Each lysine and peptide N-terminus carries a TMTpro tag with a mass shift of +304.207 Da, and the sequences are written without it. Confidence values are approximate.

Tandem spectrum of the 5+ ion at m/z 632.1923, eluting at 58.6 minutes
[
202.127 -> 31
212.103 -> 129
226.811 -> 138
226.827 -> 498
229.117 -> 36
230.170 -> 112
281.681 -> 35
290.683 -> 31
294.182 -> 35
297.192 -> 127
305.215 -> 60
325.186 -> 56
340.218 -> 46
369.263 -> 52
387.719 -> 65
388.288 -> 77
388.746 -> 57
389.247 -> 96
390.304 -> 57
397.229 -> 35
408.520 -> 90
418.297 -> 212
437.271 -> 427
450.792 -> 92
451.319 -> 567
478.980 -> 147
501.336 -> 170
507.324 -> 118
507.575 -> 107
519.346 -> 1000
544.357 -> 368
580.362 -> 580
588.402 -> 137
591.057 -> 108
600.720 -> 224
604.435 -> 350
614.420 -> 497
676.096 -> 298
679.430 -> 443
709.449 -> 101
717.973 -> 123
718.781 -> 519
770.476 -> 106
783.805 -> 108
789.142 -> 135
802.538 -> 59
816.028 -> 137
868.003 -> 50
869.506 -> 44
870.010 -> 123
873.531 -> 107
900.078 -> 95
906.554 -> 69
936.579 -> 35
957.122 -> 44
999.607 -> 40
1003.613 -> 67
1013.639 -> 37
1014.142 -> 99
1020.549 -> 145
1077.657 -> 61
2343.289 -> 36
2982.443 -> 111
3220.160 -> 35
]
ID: KHQKPVPALNQPGGIVEK
Assignment confidence: almost certain, 99%
Elemental formula: C119[13C]28H246N30[15N]8O36 | Monoisotopic mass: 3155.9289 Da | Error: -1.2 ppm | Bonds covered: 11 of 17 | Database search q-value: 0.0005
Matched peaks:
- y1, 451.319
- y2, 580.362
- y2++, 290.683
- y3, 679.430
- y3++, 340.218
- y6, 906.554
- y7, 1003.613
- b1++, 369.263
- b4++, 717.973
- b4+++, 478.980
- b6++, 816.028
- b6+++, 544.357
- b8++, 900.078
- b10++, 1013.639
- b10+++, 676.096
- b11++, 1077.657
- b11+++, 718.781
- b14+++, 789.142
- y2-H2O++, 281.681
- b4-NH3++, 709.449
- internal PGG, 212.103
- internal PVP, 294.182
- internal PGGI, 325.186
- whole tag, 305.215

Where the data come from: The enzyme used for digestion was trypsin. The mass spectrometer used for acquisition was Orbitrap Fusion Lumos.